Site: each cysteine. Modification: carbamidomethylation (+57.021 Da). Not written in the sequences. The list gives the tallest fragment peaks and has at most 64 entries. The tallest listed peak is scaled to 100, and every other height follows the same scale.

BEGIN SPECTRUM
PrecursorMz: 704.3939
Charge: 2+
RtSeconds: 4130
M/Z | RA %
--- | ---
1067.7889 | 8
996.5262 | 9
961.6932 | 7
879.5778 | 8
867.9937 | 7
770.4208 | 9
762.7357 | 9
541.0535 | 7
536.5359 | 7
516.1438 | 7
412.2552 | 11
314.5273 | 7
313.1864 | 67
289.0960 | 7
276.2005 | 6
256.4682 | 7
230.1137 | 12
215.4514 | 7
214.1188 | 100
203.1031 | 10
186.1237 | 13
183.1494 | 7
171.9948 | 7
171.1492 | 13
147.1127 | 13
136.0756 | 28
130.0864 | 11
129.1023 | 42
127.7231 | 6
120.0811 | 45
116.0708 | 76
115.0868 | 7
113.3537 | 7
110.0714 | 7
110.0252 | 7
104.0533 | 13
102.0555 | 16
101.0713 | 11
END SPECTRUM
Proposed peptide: (+43.01)-GIVVYLETTIEK
Confidence: 35%
Fragment matches: immonium E at 102.0555, y1-H2O at 129.1023, y1-NH3 at 130.0864, immonium Y at 136.0756, y1 at 147.1127, a2 at 186.1237, b2 at 214.1188, b3 at 313.1864, b4 at 412.2552, y8 at 996.5262

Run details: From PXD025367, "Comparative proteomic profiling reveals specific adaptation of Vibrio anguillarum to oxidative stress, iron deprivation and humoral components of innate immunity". Species: Vibrio anguillarum. Digestion enzyme: trypsin. The spectra come from Q Exactive, and fragmentation was by HCD.